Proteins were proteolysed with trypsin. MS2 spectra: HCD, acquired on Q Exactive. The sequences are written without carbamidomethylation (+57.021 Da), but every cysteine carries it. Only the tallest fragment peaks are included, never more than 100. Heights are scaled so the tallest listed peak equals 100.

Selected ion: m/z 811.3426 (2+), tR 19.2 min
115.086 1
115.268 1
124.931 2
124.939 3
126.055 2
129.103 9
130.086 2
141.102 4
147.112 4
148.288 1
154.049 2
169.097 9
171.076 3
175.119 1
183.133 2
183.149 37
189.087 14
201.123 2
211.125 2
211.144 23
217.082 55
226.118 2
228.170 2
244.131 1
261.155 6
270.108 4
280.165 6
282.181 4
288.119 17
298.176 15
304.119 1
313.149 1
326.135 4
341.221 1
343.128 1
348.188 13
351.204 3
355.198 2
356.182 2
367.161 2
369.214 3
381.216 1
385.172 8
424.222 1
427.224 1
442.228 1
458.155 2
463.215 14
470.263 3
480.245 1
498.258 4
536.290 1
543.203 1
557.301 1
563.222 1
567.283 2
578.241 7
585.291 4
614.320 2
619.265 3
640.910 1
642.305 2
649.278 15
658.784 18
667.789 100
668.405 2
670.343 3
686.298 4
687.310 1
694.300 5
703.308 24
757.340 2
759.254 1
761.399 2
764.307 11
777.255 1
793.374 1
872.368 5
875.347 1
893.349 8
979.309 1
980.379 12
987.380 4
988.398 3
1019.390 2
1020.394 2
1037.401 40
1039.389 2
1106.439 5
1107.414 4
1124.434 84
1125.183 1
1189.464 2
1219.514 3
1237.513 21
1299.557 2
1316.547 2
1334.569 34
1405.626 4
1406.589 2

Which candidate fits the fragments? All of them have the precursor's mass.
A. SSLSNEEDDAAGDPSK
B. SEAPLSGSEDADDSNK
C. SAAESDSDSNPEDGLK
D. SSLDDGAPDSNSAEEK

It is B, SEAPLSGSEDADDSNK. b and y ion matches: 1 for A, 22 for B, 1 for C and 2 for D.

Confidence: very high, 99%
Peak labels: y1-H2O (129.10), y1-NH3 (130.09), internal-AP-CO (141.10), y1 (147.11), internal-AP (169.10), internal-PL-CO (183.15), a2 (189.09), internal-LS (201.12), internal-PL (211.14), b2 (217.08), y2-NH3 (244.13), y2 (261.16), b3-H2O (270.11), internal-PLS-H2O (280.17), internal-APL (282.18), b3 (288.12), internal-PLS (298.18), y3 (348.19), internal-PLSG (355.20), b4-H2O (367.16), internal-APLS (369.21), b4 (385.17), internal-PLSGS (442.23), y4 (463.22), a5 (470.26), b5-H2O (480.25), b5 (498.26), b6-H2O (567.28), y5 (578.24), b6 (585.29), y12++ (619.27), b7 (642.31), y6 (649.28), y13-H2O++ (658.78), y13++ (667.79), y14-H2O++ (694.30), y14++ (703.31), y7 (764.31), y8 (893.35), y9 (980.38), y10-H2O (1019.39), y10-H2O iso1 (1020.39), y10 (1037.40), y11-NH3 (1107.41), y11 (1124.43), y12-H2O (1219.51), y12 (1237.51), y13 (1334.57)